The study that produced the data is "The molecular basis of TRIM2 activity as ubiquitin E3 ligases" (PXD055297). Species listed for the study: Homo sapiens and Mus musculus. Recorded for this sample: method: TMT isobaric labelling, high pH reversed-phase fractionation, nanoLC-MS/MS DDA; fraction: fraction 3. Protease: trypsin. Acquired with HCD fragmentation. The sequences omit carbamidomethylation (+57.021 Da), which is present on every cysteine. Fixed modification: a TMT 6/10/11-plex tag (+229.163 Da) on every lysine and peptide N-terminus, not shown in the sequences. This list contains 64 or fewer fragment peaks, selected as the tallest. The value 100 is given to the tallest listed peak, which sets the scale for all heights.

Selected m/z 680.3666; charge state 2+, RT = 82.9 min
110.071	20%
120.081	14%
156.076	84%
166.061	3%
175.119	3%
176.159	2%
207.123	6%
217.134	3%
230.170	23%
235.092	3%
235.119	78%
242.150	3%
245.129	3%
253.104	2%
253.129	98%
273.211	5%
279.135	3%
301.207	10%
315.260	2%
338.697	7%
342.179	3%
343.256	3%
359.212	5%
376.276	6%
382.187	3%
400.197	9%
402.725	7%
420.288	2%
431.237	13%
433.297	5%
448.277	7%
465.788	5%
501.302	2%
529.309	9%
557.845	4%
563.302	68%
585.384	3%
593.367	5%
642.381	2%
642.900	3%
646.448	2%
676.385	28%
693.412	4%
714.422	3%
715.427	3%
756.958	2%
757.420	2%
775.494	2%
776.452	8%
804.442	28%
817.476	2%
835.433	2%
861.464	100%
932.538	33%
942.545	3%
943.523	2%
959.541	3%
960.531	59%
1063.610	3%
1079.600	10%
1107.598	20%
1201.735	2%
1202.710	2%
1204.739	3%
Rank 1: AFDLQGVFPH
Confidence: secure
Modified residues: only the fixed ones; From protein: Laminin subunit alpha-1 (Lama1, P19137); Observed mass: 1358.719 Da; Order not shown by the fragments: none
Peak identities: 110.071 = imm(H), 120.081 = imm(F), 156.076 = y1, 217.134 = int. FP-CO, 230.170 = intact tag, 235.119 = y2-H2O, 242.150 = int. LQ, 245.129 = int. FP, 253.129 = y2, 273.211 = a1, 301.207 = b1, 382.187 = y3-H2O, 400.197 = y3, 448.277 = b2, 563.302 = b3, 676.385 = b4, 776.452 = a5, 804.442 = b5, 861.464 = b6, 932.538 = a7, 960.531 = b7, 1079.600 = a8, 1107.598 = b8